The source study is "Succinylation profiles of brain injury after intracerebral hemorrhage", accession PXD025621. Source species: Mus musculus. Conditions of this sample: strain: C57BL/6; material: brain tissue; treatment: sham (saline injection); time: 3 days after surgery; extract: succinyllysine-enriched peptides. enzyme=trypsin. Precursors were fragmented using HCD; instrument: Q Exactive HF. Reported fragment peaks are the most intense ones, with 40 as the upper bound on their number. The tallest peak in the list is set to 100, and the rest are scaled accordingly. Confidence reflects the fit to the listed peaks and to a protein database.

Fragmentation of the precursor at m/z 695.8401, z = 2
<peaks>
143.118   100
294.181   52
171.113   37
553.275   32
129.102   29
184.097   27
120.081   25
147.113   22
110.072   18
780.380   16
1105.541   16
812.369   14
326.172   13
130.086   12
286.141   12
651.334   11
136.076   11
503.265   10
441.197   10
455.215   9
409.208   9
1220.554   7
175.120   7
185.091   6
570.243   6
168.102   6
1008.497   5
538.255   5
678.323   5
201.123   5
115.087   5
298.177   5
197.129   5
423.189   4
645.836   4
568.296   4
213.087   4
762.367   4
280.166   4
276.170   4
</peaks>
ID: GIDPK[Succinyl]ELEDFK (90%)
Chemical formula: C62H95N13O23
Theoretical neutral mass: 1389.6664 Da
Mass error: -0.5 ppm
Share of listed intensity explained: 79%
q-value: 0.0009
Precursor neutral mass: 1389.666 Da
Peptide ends: one end was not made by the enzyme
Residues whose order the peaks leave open: G1-I2
Peak annotations: imm. F at 120.081 | y1-H2O at 129.102 | y1-NH3 at 130.086 | a2 at 143.118 | y1 at 147.113 | b2 at 171.113 | int. DP-CO at 185.091 | int. DP at 213.087 | y2-H2O at 276.170 | b3 at 286.141 | y2 at 294.181 | y5^2 at 326.172 | y3 at 409.208 | int. DPK[Succinyl] at 441.197 | int. PK[Succinyl]E at 455.215 | y4 at 538.255 | y8^2 at 553.275 | int. PK[Succinyl]EL at 568.296 | int. DPK[Succinyl]E at 570.243 | y5 at 651.334 | y6-H2O at 762.367 | y6 at 780.380 | int. PK[Succinyl]ELED at 812.369 | y7 at 1008.497 | y8 at 1105.541